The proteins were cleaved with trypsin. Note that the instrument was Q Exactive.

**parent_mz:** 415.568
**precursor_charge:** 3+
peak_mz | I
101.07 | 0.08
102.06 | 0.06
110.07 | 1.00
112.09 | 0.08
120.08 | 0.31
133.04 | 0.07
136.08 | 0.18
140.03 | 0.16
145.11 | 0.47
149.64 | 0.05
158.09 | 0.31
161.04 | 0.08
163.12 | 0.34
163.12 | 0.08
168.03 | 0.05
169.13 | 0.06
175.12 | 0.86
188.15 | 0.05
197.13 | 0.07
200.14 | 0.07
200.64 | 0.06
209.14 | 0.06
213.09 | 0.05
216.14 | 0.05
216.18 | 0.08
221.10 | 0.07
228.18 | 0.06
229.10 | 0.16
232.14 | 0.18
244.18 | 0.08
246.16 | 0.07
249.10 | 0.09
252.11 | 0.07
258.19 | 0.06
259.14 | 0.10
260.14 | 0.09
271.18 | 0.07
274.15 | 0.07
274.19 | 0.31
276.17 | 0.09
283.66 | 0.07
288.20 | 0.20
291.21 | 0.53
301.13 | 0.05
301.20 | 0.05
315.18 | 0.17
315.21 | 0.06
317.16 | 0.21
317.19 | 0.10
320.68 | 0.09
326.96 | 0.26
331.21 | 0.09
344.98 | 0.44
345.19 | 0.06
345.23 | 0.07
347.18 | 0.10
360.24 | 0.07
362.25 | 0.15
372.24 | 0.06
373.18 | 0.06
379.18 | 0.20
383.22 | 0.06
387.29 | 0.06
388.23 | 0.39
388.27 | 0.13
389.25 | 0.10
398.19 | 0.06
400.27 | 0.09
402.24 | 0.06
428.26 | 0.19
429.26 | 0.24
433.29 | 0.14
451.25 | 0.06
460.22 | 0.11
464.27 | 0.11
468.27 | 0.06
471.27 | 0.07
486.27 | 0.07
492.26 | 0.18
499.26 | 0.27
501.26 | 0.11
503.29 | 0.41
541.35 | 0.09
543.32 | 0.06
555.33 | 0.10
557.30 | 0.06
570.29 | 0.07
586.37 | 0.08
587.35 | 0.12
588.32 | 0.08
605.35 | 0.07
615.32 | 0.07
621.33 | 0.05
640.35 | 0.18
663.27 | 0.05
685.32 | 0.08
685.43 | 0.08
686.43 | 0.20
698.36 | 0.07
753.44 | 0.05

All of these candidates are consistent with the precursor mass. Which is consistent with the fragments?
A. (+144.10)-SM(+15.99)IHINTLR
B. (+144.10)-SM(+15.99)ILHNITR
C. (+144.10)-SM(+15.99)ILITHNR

Candidate B, (+144.10)-SM(+15.99)ILHNITR.

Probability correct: 0.99
Assignments: imm H at 110.07; y1 at 175.12; tag ion at 145.11; y4 at 503.29; y1-17 at 158.09; b2 at 379.18; b3-64 at 428.26; b1 at 232.14; y5 at 640.35; b3 at 492.26; b2-64 at 315.18; a3 at 464.27; y2-17 at 259.14; y3 at 389.25; y2 at 276.17; b4-64 at 541.35; y5^2+ at 320.68; imm R-17 at 112.09; y4-17 at 486.27; b4 at 605.35; y6 at 753.44